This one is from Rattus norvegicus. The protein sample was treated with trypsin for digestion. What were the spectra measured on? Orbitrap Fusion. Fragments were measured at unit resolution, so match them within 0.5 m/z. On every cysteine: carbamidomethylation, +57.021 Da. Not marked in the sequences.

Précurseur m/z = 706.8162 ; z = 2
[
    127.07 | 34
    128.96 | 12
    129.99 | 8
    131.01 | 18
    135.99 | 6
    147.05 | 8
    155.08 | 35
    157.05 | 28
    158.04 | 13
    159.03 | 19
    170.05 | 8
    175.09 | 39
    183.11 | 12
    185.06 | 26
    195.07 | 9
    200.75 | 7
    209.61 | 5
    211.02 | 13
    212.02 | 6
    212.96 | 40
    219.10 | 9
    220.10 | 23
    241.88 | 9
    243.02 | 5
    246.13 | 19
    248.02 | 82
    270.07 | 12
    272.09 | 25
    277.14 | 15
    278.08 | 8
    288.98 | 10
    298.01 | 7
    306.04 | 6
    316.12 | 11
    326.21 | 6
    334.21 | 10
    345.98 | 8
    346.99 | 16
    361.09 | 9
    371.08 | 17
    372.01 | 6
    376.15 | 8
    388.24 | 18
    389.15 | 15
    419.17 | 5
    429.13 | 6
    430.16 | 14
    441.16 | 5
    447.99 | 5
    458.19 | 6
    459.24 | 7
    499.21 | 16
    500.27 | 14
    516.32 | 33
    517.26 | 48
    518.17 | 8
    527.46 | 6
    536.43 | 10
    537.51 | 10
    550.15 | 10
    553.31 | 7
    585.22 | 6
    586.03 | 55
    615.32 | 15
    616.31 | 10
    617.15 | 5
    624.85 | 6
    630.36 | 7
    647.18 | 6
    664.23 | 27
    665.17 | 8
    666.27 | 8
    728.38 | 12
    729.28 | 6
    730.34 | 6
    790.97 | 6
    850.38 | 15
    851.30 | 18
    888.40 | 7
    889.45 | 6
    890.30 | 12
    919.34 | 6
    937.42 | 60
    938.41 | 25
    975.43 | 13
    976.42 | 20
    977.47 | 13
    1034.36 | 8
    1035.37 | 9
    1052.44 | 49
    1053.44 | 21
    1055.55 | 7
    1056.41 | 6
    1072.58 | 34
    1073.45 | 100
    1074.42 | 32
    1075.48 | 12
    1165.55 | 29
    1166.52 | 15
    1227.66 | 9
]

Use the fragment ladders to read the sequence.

In neutral form, the 2+ precursor at m/z 706.8162 has a mass of 1411.618 Da.

y ions: C-terminus first, starting mass water plus a proton (19.018):
y1 175.09: +156.07 = R
y3 388.24: +213.15 = possibly G + R, or N + V
y4 517.26: +129.02 = E
y5 664.23: +146.97 = F
y6 850.38: +186.15 = W
y7 937.42: +87.04 = S
y8 1052.44: +115.02 = D
y9 1165.55: +113.11 = L/I
Remainder from the last y ion to MH+: 247.08 = possibly C(+57.02) + S

b series, read from the N-terminus, beginning at a proton (1.007):
b2 248.02: +247.01 = possibly C(+57.02) + S
b3 361.09: +113.07 = L/I

Putting the steps together: [gap 247.01]LDSWFE[gap 213.15]R. This is not a full sequence. Mass does not tell L from I, so L stands for either.

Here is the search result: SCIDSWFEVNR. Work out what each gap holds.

SC(+57.02) accounts for the 247.01 gap (calc. 247.063).
VN accounts for the 213.15 gap (calc. 213.111).
Its calculated mass is 1411.619 Da, and the precursor gives 1411.618.

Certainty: confident
Peak labels:
y1-H2O	157.05
imm W	159.03
y1	175.09
a2	220.10
b2	248.02
y2-NH3	272.09
b3	361.09
y3	388.24
b4-H2O	458.19
y4-H2O	499.21
y4	517.26
y4 13C	518.17
y5	664.23
y5 13C	665.17
y6	850.38
y7-H2O	919.34
y7	937.42
y7 13C	938.41
y8	1052.44
y8 13C	1053.44
y9	1165.55
y9 13C	1166.52